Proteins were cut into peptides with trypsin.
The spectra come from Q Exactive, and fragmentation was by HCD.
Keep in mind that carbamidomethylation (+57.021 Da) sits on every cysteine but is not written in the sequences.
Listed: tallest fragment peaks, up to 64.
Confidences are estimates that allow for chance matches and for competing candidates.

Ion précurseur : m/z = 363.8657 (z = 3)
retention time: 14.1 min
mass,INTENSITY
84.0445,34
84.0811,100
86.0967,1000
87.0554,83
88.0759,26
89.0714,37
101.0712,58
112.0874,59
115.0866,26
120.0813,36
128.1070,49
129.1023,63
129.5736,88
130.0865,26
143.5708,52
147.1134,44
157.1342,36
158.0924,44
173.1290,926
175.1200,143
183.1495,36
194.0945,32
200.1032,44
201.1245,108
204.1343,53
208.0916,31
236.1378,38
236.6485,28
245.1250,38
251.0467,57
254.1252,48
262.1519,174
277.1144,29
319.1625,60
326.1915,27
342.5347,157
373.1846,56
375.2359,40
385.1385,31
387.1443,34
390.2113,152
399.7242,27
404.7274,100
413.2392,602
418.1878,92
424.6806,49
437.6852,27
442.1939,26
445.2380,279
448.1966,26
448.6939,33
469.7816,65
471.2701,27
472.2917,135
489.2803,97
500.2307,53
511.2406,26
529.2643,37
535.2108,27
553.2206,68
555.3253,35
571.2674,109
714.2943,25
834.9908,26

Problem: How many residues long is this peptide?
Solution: Number of residues: 9.

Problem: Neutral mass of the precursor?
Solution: 1088.575 Da; that is (m/z − 1.00728) times 3.

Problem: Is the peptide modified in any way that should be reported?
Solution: Yes, list oxidation on M5.

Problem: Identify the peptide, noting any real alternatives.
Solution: SINRM(+15.99)PLSR (prob. 99%)

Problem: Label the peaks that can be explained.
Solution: 86.0967: immonium L/I, 87.0554: immonium N, 112.0874: immonium R-NH3, 158.0924: y1-NH3, 173.1290: a2, 175.1200: y1, 201.1245: b2, 236.1378: b4^2, 236.6485: y4^2, 245.1250: y2-NH3, 262.1519: y2, 342.5347: precursor-CH4SO^3, 375.2359: y3, 413.2392: y7-CH4SO^2, 418.1878: int(NRM(+15.99)), 445.2380: y7^2, 471.2701: b4, 472.2917: y4, 555.3253: y5-CH4SO

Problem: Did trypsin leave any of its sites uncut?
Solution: It contains 1, located after R4.